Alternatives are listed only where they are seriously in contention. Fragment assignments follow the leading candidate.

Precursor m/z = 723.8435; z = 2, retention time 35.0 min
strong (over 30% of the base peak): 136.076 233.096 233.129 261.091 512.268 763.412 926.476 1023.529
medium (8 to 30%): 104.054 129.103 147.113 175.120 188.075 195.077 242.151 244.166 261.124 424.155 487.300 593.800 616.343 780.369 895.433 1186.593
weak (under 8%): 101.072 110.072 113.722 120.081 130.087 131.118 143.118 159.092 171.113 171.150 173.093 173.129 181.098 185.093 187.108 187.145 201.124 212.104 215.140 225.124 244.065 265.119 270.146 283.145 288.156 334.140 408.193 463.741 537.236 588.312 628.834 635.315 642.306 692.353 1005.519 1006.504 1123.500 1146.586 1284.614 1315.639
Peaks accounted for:
104.054 imm. M
120.081 imm. F
129.103 y1-H2O
130.087 y1-NH3
136.076 imm. Y
147.113 y1
233.096 a2
233.129 internal YP-CO
244.166 y2
261.091 b2
261.124 internal YP
408.193 internal PYF
424.155 b3
463.741 y7^2
487.300 y4
512.268 y8^2
537.236 internal PYFE
593.800 y9^2
616.343 y5
763.412 y6
780.369 internal PYFESR
926.476 y7
1005.519 y8-H2O
1006.504 y8-NH3
1023.529 y8
1186.593 y9
1315.639 y10
Matches:
1) MEYPYFESRPK (0.99)
Monoisotopic mass: 1445.6649 Da; Explained intensity: 78%

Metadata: Experimental condition: material: groundwater filter biomass (0.2 µm); setting: karstic carbonate rock aquifer groundwater; extract: phenol-chloroform protein extract, in-gel tryptic digest. For digestion, trypsin was used. Mass spectrometer Q Exactive HF, fragmentation HCD.